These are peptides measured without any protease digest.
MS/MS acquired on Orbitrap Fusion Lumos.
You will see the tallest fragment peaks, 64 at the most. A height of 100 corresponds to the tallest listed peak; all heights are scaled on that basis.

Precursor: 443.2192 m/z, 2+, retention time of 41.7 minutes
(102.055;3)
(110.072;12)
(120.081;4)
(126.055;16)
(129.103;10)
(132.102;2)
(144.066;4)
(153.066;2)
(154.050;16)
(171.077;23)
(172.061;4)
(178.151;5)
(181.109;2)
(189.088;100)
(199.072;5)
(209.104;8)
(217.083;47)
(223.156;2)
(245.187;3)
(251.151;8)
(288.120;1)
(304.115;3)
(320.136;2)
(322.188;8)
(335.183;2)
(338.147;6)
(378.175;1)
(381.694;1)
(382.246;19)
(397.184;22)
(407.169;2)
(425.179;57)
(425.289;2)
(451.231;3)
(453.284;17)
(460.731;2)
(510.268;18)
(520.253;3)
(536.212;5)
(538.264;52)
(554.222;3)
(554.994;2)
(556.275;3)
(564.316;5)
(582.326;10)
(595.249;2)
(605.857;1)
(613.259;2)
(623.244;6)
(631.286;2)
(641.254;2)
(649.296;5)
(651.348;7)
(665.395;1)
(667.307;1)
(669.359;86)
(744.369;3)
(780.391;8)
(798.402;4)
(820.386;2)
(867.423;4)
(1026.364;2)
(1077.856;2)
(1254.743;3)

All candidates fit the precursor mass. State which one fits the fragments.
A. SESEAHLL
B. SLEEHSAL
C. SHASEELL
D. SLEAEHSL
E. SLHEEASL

The peptide is SESEAHLL (A). How many b and y ions match? 11 for A, 3 for B, 4 for C, 4 for D and 3 for E.

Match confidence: 99%
Annotation: 189.088 is a_2, 669.359 is y_6, 425.179 is int(SEAH), 217.083 is b_2, 382.246 is y_3, 453.284 is y_4, 110.072 is Imm-H, 582.326 is y_5, 251.151 is int(HL), 209.104 is int(AH), 780.391 is y_7-H2O, 322.188 is int(AHL), 651.348 is y_6-H2O, 338.147 is int(EAH), 623.244 is b_6-H2O, 564.316 is y_5-H2O, 199.072 is b_2-H2O, 798.402 is y_7, 102.055 is Imm-E, 451.231 is int(EAHL), 304.115 is b_3, 245.187 is y_2, 132.102 is y_1, 181.109 is int(AH-CO), 641.254 is b_6, 320.136 is int(EAH-H2O), 223.156 is int(HL-CO), 613.259 is a_6, 335.183 is y_6++, 288.120 is int(SEA)